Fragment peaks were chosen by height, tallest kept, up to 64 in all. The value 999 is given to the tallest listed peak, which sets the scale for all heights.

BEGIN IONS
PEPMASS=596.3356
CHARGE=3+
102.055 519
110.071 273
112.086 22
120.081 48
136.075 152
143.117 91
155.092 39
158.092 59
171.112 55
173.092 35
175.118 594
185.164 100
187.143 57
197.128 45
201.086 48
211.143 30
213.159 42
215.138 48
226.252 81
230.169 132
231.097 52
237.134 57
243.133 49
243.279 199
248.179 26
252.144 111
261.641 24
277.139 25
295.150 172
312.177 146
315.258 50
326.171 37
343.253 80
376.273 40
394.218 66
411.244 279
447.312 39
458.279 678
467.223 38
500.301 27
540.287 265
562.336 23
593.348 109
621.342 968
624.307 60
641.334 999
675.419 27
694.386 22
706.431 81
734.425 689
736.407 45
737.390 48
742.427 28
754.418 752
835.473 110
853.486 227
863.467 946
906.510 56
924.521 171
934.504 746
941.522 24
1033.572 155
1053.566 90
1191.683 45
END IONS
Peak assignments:
Imm-E: 102.055
Imm-H: 110.071
Imm-R-NH3: 112.086
Imm-Y: 136.075
int(AV-CO): 143.117
y1-NH3: 158.092
int(AV): 171.112
int(EA-CO): 173.092
y1: 175.118
int(VI-CO): 185.164
int(IT-CO): 187.143
int(IT-H2O): 197.128
int(EA): 201.086
int(VI): 213.159
int(IT): 215.138
tag ion: 230.169
int(TE): 231.097
int(VH): 237.134
int(LE): 243.133
y4-H2O++: 261.641
y2-NH3: 295.150
y2: 312.177
a1: 315.258
b1: 343.253
y3-NH3: 394.218
y3: 411.244
b2: 458.279
int(TEVH): 467.223
y4: 540.287
a3: 593.348
b3: 621.342
y5-NH3: 624.307
y5: 641.334
a4: 706.431
b4: 734.425
y6-H2O: 736.407
y6-NH3: 737.390
y6: 754.418
y7-H2O: 835.473
y7: 853.486
b5: 863.467
y8-H2O: 906.510
y8: 924.521
b6: 934.504
b7: 1033.572
y9: 1053.566
Likeliest peptide: (tmt)-LDYLEAVITEVHR, probability 0.99
Modifications: a TMT 6/10/11-plex tag on the N-terminus
Elemental formula: C78[13C]4H132N19[15N]O24
Calculated mass: 1785.9828 Da
Error: +1.2 ppm
Bonds covered: 12 of 12
Protein match: Steroid 21-hydroxylase (NEMVEDRAFT_v1g200272, A7RPR3)
Protein positions: 327-339
Precursor neutral mass: 1785.985 Da
Order not shown by the fragments: none

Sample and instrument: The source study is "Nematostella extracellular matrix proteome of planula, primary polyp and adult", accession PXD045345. Species: Nematostella vectensis. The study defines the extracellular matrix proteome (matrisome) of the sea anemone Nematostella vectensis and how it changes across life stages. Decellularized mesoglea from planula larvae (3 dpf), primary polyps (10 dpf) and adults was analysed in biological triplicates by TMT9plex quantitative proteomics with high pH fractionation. Experimental condition: material: decellularized mesoglea (extracellular matrix). enzyme=trypsin. Mass spectrometer used: Q Exactive.